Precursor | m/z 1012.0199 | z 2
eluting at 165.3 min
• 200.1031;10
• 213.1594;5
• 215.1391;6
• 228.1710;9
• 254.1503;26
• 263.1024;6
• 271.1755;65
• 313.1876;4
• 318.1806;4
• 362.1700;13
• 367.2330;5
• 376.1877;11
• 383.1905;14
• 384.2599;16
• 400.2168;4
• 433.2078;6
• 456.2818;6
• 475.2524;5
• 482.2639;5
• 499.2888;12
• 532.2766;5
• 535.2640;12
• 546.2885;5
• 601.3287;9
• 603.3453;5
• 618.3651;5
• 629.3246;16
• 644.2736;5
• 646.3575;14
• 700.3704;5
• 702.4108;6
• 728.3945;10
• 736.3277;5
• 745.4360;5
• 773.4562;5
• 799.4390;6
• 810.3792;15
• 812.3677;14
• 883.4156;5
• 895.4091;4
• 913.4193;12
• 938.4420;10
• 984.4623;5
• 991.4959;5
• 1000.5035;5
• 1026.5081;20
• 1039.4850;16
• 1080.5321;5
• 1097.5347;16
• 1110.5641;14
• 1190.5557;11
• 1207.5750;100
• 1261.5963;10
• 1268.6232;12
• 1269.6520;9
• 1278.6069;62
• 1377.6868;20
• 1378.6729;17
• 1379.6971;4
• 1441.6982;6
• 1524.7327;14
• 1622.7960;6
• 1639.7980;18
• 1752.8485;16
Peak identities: 215.1391 -> internal-TL | 254.1503 -> b2-NH3 | 263.1024 -> internal-DF | 271.1755 -> b2 | 318.1806 -> internal-FVA | 362.1700 -> internal-DFV | 367.2330 -> b3-NH3 | 376.1877 -> internal-LDF | 384.2599 -> b3 | 433.2078 -> internal-DFVA | 475.2524 -> internal-LDFV | 482.2639 -> b4-NH3 | 499.2888 -> b4 | 535.2640 -> internal-PATGAH | 618.3651 -> a5 | 629.3246 -> b5-NH3 | 646.3575 -> b5 | 728.3945 -> b6-NH3 | 745.4360 -> b6 | 799.4390 -> b7-NH3 | 810.3792 -> y6 | 938.4420 -> y8 | 1039.4850 -> y9 | 1190.5557 -> y11-NH3 | 1207.5750 -> y11 | 1261.5963 -> y12-NH3 | 1278.6069 -> y12 | 1377.6868 -> y13 | 1524.7327 -> y14 | 1639.7980 -> y15 | 1752.8485 -> y16
Match: (+43.01)-VKLDFVAPATGAHNYTLY
Reliability: 98%
Molecular formula: C94H139N23O27
Theoretical neutral mass: 2022.0211 Da
Precursor mass error: +2.1 ppm
Backbone bonds with an ion: 9 of 17
Species: Homo sapiens
Measured neutral mass: 2022.025 Da
Order taken from the database: V1-K2, P8-A9, G11-A12, H13-Y18

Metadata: Derived from Homo sapiens. Experimental condition: strain: LoVo. Fragmentation mode: HCD.